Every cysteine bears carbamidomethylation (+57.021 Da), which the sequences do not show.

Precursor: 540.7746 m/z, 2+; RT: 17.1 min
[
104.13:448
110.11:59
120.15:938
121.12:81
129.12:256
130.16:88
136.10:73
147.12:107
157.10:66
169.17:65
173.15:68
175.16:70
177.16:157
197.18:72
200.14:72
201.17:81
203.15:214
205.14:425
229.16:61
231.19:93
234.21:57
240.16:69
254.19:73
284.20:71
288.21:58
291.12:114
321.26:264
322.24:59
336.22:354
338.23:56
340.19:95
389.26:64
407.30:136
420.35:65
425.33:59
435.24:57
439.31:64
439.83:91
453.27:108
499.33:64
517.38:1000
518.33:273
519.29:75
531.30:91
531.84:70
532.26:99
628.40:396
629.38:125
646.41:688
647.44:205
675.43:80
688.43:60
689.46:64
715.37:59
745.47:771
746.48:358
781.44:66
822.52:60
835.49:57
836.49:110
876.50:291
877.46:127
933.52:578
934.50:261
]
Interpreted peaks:
147.12: y1
234.21: y2
321.26: y3
420.35: y4
517.38: y5
646.41: y6
745.47: y7
876.50: y8
933.52: y9
205.14: b2
336.22: b3
435.24: b4
934.50: b9
129.12: y1-H2O
499.33: y5-H2O
177.16: a2
407.30: a4
531.84: precursor-H2O++
104.13: M immonium
518.33: y5 M+1
647.44: y6 M+1
746.48: y7 M+1
877.46: y8 M+1
Putative peptide: FGMVEPVSSK
Est. probability: 99%
Mods: none | Elemental formula: C48H77N11O15S | Mass error: +2.3 ppm | Matched intensity: 61% | Protein: Bifunctional thiamine biosynthesis protein ThiDN (Nmar_0542, A9A225) | Protein's organism: Nitrosopumilus maritimus | Neutral mass: 1079.535 Da | Residues the ladder does not order: none

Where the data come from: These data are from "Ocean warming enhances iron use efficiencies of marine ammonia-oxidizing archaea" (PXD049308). The sample under study is from Nitrosopumilus maritimus SCM1. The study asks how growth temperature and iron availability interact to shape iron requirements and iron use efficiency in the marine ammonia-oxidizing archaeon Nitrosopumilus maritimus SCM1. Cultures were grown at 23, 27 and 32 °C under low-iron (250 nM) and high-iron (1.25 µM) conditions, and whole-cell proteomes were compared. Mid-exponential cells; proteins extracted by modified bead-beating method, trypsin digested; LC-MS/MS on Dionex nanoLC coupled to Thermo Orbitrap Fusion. Conditions of this sample: strain: SCM1; material: whole cells; medium: trace metal clean medium with 1 mM ammonia. Digest: trypsin. Instrument of acquisition: Orbitrap Fusion. Expect fragment mass errors of up to 0.5 m/z.